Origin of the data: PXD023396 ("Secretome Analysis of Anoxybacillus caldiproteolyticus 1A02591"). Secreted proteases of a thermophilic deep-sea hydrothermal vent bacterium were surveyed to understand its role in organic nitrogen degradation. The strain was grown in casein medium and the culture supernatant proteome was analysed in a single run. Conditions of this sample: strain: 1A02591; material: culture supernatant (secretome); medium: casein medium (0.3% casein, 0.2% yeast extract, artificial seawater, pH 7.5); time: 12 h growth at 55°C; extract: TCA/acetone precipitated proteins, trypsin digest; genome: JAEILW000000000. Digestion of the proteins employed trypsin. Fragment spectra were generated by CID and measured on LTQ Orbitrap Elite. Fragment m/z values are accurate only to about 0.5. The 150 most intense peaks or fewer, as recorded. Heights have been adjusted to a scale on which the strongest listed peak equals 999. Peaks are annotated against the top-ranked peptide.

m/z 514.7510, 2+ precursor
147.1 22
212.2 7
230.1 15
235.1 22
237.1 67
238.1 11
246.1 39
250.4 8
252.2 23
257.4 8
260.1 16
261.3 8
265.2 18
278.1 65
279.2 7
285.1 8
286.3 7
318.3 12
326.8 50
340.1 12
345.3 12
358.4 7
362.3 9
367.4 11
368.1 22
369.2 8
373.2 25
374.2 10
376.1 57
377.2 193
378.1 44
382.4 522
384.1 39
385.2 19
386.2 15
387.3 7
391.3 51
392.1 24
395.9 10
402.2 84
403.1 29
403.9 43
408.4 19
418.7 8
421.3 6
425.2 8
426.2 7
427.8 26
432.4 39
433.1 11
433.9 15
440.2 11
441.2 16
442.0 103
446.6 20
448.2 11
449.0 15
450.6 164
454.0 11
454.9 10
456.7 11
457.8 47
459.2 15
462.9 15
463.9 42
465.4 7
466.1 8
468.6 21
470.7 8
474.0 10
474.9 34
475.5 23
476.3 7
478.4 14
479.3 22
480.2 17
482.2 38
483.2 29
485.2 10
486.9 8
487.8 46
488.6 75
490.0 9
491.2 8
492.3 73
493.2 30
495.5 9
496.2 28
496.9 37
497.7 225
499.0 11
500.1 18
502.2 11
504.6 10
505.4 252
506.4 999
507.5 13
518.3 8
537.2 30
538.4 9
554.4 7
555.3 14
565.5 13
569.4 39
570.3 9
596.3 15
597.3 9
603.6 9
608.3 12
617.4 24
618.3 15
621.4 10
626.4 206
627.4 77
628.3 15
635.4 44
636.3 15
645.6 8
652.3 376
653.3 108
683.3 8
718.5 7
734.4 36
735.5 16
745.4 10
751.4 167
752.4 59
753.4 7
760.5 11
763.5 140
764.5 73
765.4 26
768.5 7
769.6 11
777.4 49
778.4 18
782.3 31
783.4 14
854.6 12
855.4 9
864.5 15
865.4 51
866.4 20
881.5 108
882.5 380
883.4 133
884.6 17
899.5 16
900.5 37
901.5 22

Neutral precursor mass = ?
1027.487 Da, obtained as 2 × (m/z − 1.00728).

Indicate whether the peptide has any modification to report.
No, none.

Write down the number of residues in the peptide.
A total of 8 residues.

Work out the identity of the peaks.
882.5 -> b7, 652.3 -> b5, 377.2 -> y3, 751.4 -> b6, 883.4 -> b7 isotope, 653.3 -> b5 isotope, 442.0 -> b7²⁺, 492.3 -> y4, 278.1 -> y2, 752.4 -> b6 isotope, 865.4 -> b7-NH3, 777.4 -> y6, 457.8 -> y7²⁺, 378.1 -> y3 isotope, 734.4 -> b6-NH3, 537.2 -> b4, 493.2 -> y4 isotope, 252.2 -> b2, 235.1 -> b2-NH3, 147.1 -> y1, 866.4 -> b7-NH3 isotope, 778.4 -> y6 isotope, 735.5 -> b6-NH3 isotope, 538.4 -> b4 isotope

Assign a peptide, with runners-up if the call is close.
#1 NHREDVMK (prob. 99%)

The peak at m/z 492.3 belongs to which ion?
At m/z 492.3: y4, corresponding to the last 4 residues (DVMK), charge 1+.

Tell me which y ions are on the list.
y1, y2, y3, y4, y6 and y7.

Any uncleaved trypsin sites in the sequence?
1 missed, following R3.